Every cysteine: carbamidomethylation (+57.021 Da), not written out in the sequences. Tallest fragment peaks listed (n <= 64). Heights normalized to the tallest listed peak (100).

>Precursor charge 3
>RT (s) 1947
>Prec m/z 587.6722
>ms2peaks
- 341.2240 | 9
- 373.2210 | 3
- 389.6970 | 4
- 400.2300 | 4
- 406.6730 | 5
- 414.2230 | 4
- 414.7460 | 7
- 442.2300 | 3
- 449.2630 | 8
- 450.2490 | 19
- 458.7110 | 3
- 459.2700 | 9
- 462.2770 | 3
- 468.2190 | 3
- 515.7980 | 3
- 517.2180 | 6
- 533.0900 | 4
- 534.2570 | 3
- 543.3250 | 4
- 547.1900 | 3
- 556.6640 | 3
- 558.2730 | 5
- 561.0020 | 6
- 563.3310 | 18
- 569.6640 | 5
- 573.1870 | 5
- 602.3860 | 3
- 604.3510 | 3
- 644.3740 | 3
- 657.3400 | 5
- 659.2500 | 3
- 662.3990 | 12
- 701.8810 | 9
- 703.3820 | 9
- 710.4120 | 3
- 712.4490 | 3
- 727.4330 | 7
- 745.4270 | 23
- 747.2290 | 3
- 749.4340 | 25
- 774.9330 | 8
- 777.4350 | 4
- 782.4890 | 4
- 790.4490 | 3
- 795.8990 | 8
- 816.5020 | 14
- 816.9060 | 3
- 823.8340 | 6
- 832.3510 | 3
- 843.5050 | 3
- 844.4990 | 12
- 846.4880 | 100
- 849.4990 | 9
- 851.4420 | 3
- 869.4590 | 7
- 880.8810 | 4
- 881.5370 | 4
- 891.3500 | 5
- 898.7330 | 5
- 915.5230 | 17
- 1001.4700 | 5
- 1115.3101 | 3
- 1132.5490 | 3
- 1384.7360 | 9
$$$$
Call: VLKW[Oxidation]TTVAPSVLFQR [0.75]
Measured neutral mass: 1759.995 Da
Marked peaks:
450.2490,y3
563.3310,y4
662.3990,y5
749.4340,y6
846.4880,y7
459.2700,y8 2+
774.9330,y13 2+
543.3250,b4
644.3740,b5
745.4270,b6
373.2210,b6 2+
844.4990,b7
915.5230,b8
414.7460,y7-H2O 2+
701.8810,y12-H2O 2+
449.2630,b8-H2O 2+
816.5020,a7

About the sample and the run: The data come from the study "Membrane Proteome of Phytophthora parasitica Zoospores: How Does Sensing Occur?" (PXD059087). The sample is from Phytophthora nicotianae. Recorded for this sample: material: zoospore flagella membrane fraction; time: zoospore stage; medium: V8 liquid medium, then 2% water agar for 7 days, zoospores released in water; extract: membrane-enriched (Mem-PER), SDS-PAGE gel band in-gel tryptic digest. The sample was digested using trypsin. Mass spectrometer used: timsTOF Pro.